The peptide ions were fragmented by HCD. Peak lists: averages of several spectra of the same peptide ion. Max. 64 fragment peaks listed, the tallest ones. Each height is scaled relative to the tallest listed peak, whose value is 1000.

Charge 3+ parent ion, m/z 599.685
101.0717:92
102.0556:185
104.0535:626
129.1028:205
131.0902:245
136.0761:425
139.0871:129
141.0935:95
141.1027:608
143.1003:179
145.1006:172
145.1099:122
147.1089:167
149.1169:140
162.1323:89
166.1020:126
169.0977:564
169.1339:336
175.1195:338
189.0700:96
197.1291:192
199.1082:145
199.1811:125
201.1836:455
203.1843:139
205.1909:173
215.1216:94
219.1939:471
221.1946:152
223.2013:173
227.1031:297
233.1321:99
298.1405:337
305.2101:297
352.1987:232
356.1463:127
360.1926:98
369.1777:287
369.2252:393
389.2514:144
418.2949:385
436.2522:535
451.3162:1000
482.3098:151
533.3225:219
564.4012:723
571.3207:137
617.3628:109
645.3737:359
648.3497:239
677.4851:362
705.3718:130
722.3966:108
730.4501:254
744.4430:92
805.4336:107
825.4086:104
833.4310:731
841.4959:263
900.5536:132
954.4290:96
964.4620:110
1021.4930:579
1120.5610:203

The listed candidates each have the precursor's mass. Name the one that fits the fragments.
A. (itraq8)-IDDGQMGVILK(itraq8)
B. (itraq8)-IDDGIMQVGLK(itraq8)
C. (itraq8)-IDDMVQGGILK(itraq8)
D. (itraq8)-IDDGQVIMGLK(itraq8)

(itraq8)-IDDGQMGVILK(itraq8), choice A.

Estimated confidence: 0.99
Peak identities: [(101.0717, "imm(Q)"), (104.0535, "imm(M)"), (305.2101, "whole tag"), (418.2949, "b1"), (451.3162, "y1"), (533.3225, "b2"), (564.4012, "y2"), (648.3497, "b3"), (677.4851, "y3"), (705.3718, "b4"), (805.4336, "a5"), (833.4310, "b5"), (964.4620, "b6"), (1021.4930, "b7"), (1120.5610, "b8")]